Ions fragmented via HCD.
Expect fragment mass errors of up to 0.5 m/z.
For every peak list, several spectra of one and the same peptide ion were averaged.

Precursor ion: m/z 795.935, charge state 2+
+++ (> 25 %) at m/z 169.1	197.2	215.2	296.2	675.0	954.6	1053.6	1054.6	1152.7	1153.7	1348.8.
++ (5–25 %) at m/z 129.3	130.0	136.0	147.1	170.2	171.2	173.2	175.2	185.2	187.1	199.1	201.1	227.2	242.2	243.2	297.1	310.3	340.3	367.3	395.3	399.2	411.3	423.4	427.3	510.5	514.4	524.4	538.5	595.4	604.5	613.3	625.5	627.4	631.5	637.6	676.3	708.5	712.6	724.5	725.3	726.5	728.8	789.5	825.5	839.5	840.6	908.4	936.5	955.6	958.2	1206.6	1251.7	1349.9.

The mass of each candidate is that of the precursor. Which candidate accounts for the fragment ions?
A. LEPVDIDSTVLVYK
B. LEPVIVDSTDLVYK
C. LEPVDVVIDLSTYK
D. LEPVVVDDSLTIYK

Pick D, LEPVVVDDSLTIYK.

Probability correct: 0.99
Annotated peaks: 1152.7 is y10, 1053.6 is y9, 675.0 is y12++, 1153.7 is y10 M+1, 954.6 is y8, 215.2 is a2, 1348.8 is y12, 1054.6 is y9 M+1, 243.2 is b2, 310.3 is y2, 955.6 is y8 M+1, 524.4 is y4, 724.5 is y6, 147.1 is y1, 839.5 is y7, 1349.9 is y12 M+1, 1251.7 is y11, 510.5 is a5, 340.3 is b3, 423.4 is y3, 411.3 is a4, 637.6 is y5 or b6, 538.5 is b5, 840.6 is y7 M+1